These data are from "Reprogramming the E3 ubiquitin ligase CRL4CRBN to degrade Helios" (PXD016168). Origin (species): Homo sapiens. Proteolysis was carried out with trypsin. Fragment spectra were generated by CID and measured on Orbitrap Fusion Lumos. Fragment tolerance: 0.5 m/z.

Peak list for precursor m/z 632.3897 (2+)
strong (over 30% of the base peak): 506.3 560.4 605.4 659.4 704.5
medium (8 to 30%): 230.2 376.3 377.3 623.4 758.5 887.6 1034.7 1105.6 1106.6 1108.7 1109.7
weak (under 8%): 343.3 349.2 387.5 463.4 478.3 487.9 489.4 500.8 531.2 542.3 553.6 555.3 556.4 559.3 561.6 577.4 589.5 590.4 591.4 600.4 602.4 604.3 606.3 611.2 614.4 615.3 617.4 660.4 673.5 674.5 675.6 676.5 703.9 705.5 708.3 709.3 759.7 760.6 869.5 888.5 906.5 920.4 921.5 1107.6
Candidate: [TMT6plex]-FEVVPSK[TMT6plex]
Posterior probability: 99%
Molecular formula: C54[13C]8H100N10[15N]2O15
Calculated monoisotopic mass: 1262.7640 Da
Precursor mass error: +0.7 ppm
Matched intensity: 72%
Organism: Homo sapiens
Neutral mass: 1262.765 Da
Order taken from the database: none
Ion assignments: {"a_1": 349.2, "y_1": 376.3, "b_1": 377.3, "y_2": 463.4, "a_2": 478.3, "b_2": 506.3, "y_3": 560.4, "y_3 13C": 561.6, "a_3": 577.4, "b_3": 605.4, "b_3 13C": 606.3, "p-H2O^2+": 623.4, "y_4": 659.4, "y_4 13C": 660.4, "a_4": 676.5, "b_4": 704.5, "b_4 13C": 705.5, "y_5": 758.5, "y_6-H2O": 869.5, "y_6": 887.6, "b_6": 888.5}